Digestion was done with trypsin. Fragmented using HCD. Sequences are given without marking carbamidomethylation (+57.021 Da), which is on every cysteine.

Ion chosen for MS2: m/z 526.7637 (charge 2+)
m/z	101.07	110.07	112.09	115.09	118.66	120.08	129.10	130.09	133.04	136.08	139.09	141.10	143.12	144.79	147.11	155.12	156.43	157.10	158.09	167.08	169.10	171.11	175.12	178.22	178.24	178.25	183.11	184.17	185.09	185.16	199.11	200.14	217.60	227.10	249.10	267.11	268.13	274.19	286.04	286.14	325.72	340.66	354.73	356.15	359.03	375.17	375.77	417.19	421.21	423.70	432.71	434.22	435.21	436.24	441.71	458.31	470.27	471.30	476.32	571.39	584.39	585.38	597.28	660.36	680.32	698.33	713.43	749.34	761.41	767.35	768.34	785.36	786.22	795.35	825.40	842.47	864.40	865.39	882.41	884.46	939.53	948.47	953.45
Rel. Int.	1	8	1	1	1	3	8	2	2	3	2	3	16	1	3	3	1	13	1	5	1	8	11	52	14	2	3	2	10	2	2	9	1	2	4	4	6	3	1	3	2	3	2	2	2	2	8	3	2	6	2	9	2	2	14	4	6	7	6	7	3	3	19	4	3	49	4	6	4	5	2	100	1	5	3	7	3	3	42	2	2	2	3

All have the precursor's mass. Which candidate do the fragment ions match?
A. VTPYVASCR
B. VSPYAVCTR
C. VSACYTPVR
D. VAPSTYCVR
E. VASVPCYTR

D

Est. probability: 99%
Fragment ions:
| m/z | ion |
|---|---|
| 112.09 | R-NH3 immonium |
| 133.04 | C(cam) immonium |
| 136.08 | Y immonium |
| 141.10 | int. AP-CO |
| 143.12 | a2 |
| 157.10 | int. PS-CO |
| 158.09 | y1-NH3 |
| 167.08 | int. PS-H2O |
| 169.10 | int. AP |
| 171.11 | b2 |
| 175.12 | y1 |
| 185.09 | int. PS |
| 268.13 | int. PST-H2O |
| 274.19 | y2 |
| 286.14 | int. PST |
| 340.66 | y5-H2O++ |
| 417.19 | y3-NH3 |
| 432.71 | y7-H2O++ |
| 434.22 | y3 |
| 441.71 | y7++ |
| 597.28 | y4 |
| 680.32 | y5-H2O |
| 698.33 | y5 |
| 767.35 | y6-H2O |
| 768.34 | y6-NH3 |
| 785.36 | y6 |
| 864.40 | y7-H2O |
| 865.39 | y7-NH3 |
| 882.41 | y7 |
| 953.45 | y8 |